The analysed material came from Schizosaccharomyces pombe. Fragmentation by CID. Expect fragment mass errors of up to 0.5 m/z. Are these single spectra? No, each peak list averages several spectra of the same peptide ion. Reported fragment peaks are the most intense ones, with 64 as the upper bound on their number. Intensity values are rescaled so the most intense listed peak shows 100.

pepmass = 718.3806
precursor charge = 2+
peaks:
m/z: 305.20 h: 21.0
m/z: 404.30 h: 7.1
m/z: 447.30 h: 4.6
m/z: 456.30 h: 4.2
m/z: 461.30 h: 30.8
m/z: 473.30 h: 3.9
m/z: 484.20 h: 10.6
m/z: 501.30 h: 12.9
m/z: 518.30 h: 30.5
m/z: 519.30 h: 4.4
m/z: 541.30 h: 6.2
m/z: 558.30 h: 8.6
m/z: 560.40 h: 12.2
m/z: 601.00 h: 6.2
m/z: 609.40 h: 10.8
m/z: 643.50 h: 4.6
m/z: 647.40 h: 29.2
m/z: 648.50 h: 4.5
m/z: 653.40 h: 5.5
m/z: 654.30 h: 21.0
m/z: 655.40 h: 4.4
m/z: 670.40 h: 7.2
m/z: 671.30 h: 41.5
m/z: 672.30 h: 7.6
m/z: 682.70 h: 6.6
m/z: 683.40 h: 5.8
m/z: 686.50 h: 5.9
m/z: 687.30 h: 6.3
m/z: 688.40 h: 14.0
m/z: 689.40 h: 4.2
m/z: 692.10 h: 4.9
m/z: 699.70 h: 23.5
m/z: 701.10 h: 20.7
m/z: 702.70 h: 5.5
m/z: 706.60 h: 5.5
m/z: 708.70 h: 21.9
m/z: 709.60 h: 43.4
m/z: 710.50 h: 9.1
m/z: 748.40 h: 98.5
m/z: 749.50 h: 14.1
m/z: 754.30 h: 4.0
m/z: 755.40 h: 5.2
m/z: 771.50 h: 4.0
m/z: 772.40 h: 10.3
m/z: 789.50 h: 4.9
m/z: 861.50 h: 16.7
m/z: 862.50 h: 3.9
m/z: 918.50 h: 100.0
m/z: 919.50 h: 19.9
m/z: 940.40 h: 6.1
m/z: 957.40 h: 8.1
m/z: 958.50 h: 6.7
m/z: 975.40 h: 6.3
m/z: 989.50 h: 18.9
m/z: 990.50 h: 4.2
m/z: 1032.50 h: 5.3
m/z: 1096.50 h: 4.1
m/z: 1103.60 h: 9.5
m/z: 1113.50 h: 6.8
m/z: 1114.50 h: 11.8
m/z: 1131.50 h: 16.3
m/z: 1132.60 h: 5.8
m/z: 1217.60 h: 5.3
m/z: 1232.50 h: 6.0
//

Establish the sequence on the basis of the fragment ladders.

Precursor neutral mass is 1434.747 Da (m/z 718.3806, charge state 2+).

y ladder, starting at 19.018 for water plus a proton, read from the C-terminus:
y? 404.30: +385.28 = an unassigned stretch
y? 461.30: +57.00 = G
y? 560.40: +99.10 = V
y? 647.40: +87.00 = S
y? 748.40: +101.00 = T
y? 861.50: +113.10 = L/I
y? 918.50: +57.00 = G
y? 989.50: +71.00 = A
y? 1103.60: +114.10 = N
y? 1217.60: +114.00 = N
MH+ exceeds the last y ion by 218.15, corresponding to tentatively A + F, or A + M(+15.99), or C + D, or M + S, order unknown

b fragments, read from the N-terminus, starting with one proton (1.007):
b? 447.30: +446.29 = an unassigned stretch
b? 518.30: +71.00 = A
b? 688.40: +170.10 = tentatively A + V, or G + L/I, order unknown
b? 789.50: +101.10 = T
b? 975.40: +185.90 = tentatively W, or A + D, or E + G, or S + V, order unknown
b? 1032.50: +57.10 = G
b? 1131.50: +99.00 = V
b? 1232.50: +101.00 = T
Between the last b ion and the whole peptide (MH+ - H2O): 185.24 = tentatively A + N, or G + K/Q, order unknown

Reading, N- to C-terminus: {218.15}NNAGLTSVGVT{185.24} (unresolved stretches are given as masses). Leu and Ile weigh the same, so both are written L.

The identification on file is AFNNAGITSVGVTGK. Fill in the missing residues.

The gap of 218.15 is AF, calculated 218.106.
The gap of 185.24 is GK, calculated 185.116.
Total: 1434.747 Da calculated, 1434.747 Da from the precursor.

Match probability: 0.99
Matched peaks: 305.20 y3 or a3, 404.30 y4, 447.30 b4, 461.30 y5, 501.30 b5-NH3, 518.30 b5, 519.30 b5 isotope, 558.30 b6-NH3, 560.40 y6, 609.40 y13++, 647.40 y7, 648.50 y7 isotope, 670.40 b7-H2O, 671.30 b7-NH3, 672.30 b7-NH3 isotope, 688.40 b7, 689.40 b7 isotope, 709.60 precursor-H2O++, 748.40 y8, 749.50 y8 isotope, 771.50 b8-H2O, 772.40 b8-NH3, 789.50 b8, 861.50 y9, 862.50 y9 isotope, 918.50 y10, 919.50 y10 isotope, 957.40 b10-H2O, 975.40 b10, 989.50 y11, 990.50 y11 isotope, 1032.50 b11, 1103.60 y12, 1113.50 b12-H2O, 1114.50 b12-NH3, 1131.50 b12, 1132.60 b12 isotope, 1217.60 y13, 1232.50 b13